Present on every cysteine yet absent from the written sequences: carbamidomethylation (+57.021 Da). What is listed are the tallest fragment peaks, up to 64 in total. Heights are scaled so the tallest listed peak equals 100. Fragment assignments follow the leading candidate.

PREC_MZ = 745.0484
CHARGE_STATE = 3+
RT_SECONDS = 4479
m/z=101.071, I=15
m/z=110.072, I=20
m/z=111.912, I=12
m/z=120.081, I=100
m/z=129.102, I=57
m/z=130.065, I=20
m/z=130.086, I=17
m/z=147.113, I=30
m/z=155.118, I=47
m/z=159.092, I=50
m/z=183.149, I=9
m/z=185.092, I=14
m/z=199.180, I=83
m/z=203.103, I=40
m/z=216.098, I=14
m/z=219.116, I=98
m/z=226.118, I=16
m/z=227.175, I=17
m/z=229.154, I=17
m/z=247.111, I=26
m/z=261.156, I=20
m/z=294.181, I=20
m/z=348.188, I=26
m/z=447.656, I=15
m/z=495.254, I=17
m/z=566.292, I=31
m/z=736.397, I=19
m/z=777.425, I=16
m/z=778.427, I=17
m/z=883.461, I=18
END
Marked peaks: 147.113 y1; 261.156 y2; 348.188 y3; 495.254 y4; 566.292 y5; 736.397 y7; 883.461 y8; 247.111 b2; 129.102 y1-H2O; 130.086 y1-NH3; 219.116 a2; 216.098 int SQ; 101.071 immonium Q; 120.081 immonium F; 159.092 immonium W
Matches:
  M(ox)VTANRFWSQIFGIAFSNK, high
Mods: oxidation on M1; Molecular formula: C103H153N27O27S; Precursor mass error: +3.7 ppm; Intensity explained: 60%; Bonds covered: 8 of 18; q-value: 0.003; Neutral mass: 2232.123 Da; Peptide ends: one end was not made by the enzyme

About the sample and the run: The biological source of the sample is Synechococcus elongatus PCC 7942 = FACHB-805. Sample conditions: strain: PCC 7942; material: isolated thylakoid membranes; genotype: wild type; medium: BG11; treatment: growth light (40 µmol photons m-2 s-1); time: 14 days. Protease used: trypsin. Mass spectrometer: Q Exactive.